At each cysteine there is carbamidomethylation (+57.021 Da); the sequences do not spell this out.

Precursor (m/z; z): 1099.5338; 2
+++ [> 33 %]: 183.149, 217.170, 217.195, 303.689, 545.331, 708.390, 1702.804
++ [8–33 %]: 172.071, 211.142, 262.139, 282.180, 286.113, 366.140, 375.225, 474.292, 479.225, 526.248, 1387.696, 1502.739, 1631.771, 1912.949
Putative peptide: NGNPIAEDSTTYNIYAVIDK
Est. probability: 0.99
Mods: none | Molecular formula: C96H148N24O35 | Calculated mass: 2197.0539 Da | Matched intensity: 79% | Cleavages seen: 11 of 19 | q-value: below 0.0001 | Protein match: Penicillin-binding protein PBP2X (pbp2x, A0AAX1K0V7) | Species: Streptococcus mutans | Measured neutral mass: 2197.053 Da | Order not shown by the fragments: N1-G2, P4-I5, S9-I14, D19-K20
Fragment ions:
| m/z | ion |
|---|---|
| 172.071 | b2+ |
| 183.149 | int. PI-CO |
| 211.142 | int. PI |
| 262.139 | y2+ |
| 282.180 | int. PIA |
| 286.113 | b3+ |
| 366.140 | b4-NH3+ |
| 375.225 | y3+ |
| 474.292 | y4+ |
| 479.225 | b5-NH3+ |
| 526.248 | int. PIAED |
| 545.331 | y5+ |
| 708.390 | y6+ |
| 1387.696 | y12+ |
| 1502.739 | y13+ |
| 1631.771 | y14+ |
| 1702.804 | y15+ |
| 1912.949 | y17+ |

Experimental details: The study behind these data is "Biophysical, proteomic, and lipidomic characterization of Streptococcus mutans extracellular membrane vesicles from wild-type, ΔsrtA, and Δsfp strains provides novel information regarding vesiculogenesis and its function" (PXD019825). organism=Streptococcus mutans serotype C. Experimental condition: material: cytoplasmic membrane; medium: Terleckyj defined medium; genotype: wild type. Enzyme used for proteolysis: trypsin. MS instrument: Q Exactive HF.